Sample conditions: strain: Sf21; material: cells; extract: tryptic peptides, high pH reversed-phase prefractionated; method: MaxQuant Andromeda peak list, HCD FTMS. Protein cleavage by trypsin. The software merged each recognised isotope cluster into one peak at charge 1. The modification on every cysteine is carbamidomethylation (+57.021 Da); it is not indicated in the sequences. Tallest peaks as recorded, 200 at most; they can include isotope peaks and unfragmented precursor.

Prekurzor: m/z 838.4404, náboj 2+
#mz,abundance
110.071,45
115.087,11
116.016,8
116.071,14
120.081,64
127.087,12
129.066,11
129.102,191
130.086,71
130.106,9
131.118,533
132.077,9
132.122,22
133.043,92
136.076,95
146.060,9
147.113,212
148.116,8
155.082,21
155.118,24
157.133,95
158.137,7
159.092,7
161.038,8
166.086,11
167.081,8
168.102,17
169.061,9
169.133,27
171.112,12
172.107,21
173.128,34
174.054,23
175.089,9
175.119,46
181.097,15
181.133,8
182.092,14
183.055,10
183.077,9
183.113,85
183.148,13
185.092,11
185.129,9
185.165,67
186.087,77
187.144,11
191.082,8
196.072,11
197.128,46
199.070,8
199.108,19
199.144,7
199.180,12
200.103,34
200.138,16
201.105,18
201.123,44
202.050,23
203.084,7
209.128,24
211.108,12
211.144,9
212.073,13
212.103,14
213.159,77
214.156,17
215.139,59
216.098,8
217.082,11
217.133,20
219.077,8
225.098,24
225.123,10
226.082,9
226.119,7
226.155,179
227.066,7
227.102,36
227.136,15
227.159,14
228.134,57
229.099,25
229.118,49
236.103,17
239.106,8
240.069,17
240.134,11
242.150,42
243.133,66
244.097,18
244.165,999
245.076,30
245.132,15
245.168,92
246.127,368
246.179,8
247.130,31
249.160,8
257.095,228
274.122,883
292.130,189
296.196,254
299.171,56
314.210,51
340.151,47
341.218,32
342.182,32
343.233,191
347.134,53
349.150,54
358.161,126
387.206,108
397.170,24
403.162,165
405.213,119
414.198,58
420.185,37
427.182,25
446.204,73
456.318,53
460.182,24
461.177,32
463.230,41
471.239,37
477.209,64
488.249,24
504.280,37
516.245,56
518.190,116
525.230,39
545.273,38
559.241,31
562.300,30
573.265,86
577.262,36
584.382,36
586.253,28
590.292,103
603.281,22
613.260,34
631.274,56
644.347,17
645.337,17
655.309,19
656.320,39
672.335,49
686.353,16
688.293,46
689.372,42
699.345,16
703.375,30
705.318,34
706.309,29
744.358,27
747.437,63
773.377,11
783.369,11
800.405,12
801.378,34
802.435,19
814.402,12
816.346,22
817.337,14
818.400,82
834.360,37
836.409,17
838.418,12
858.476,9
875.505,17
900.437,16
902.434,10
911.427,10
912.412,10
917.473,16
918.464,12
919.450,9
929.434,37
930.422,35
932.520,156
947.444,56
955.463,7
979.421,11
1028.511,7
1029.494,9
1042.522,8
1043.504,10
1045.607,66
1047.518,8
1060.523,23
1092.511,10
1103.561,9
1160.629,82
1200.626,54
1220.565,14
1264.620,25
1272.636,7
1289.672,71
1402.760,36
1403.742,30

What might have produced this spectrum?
{"LCLEDLGQYQIVPK": "99%"}

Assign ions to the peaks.
y2 244.17, b2 274.12, a2 246.13, y1 147.11, y1-H2O 129.10, y3 343.23, internal-QY 292.13, y2-H2O 226.16, internal-CLE 403.16, y8 932.52, internal-LED 358.16, internal-YQI 405.21, internal-CLED 518.19, b3 387.21, immonium Y 136.08, y2 iso1 245.17, immonium C(cam) 133.04, y10 1160.63, internal-IV 213.16, internal-GQ 186.09, y11 1289.67, y1-NH3 130.09, internal-IV-CO 185.17, y9 1045.61, internal-LE 243.13, internal-GQYQ 477.21, y6 747.44, internal-LE-CO 215.14, internal-DLGQ 414.20, internal-LGQ 299.17, b4 516.25, b5 631.27, internal-GQY 349.15, y4 456.32, internal-DL 229.12, internal-LED-H2O 340.15, internal-VP 197.13, internal-DL-CO 201.12, internal-QI 242.15, internal-QYQ 420.19, internal-YQIV 504.28, b8 929.43, y12 1402.76, y5 584.38, b7 801.38, b5-H2O 613.26, internal-QIV 341.22, a2 iso1 247.13, internal-ED 245.08, b6 744.36, internal-VP-CO 169.13, a4 488.25, a5 603.28, y11 2+ 645.34, internal-QI-CO 214.16, y7 875.51, y2-NH3 227.14, b10 1220.57, internal-LG 171.11, y13-NH3 2+ 773.38, b7-H2O 783.37, internal-ED-CO 217.08, b9 1092.51, b8-NH3 912.41, b8-H2O 911.43, internal-LE-H2O 225.12, y7-NH3 858.48, y1-H2O iso1 130.11, y1 iso1 148.12, y11-NH3 1272.64, internal-ED-H2O 227.07

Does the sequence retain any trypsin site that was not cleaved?
None.